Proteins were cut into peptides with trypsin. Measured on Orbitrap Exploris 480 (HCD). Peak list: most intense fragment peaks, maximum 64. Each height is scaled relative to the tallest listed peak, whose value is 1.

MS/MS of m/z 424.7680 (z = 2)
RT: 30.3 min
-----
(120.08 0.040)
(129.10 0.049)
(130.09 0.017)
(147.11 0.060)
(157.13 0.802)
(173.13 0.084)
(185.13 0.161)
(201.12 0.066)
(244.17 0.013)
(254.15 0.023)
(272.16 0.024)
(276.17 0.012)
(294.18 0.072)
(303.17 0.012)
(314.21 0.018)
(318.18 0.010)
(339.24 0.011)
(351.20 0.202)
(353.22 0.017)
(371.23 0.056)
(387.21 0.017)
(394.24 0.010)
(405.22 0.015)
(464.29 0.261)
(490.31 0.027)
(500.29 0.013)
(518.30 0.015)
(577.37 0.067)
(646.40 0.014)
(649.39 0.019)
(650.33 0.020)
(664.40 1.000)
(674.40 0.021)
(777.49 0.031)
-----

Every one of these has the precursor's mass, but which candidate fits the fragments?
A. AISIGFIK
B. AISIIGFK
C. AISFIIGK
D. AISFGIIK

The answer is AISIIGFK, option B. Matched b and y ions stand at 7 for A, 9 for B, 6 for C and 6 for D.

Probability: 0.99
Identified fragments:
y1 147.11
y2 294.18
y3 351.20
y4 464.29
y5 577.37
y6 664.40
y7 777.49
b2 185.13
b3 272.16
y1-H2O 129.10
y1-NH3 130.09
y2-H2O 276.17
y6-H2O 646.40
b3-H2O 254.15
a2 157.13
a3 244.17
internal IS-CO 173.13
internal IS 201.12
internal ISI 314.21
internal IGF 318.18
internal SIIG 371.23
immonium F 120.08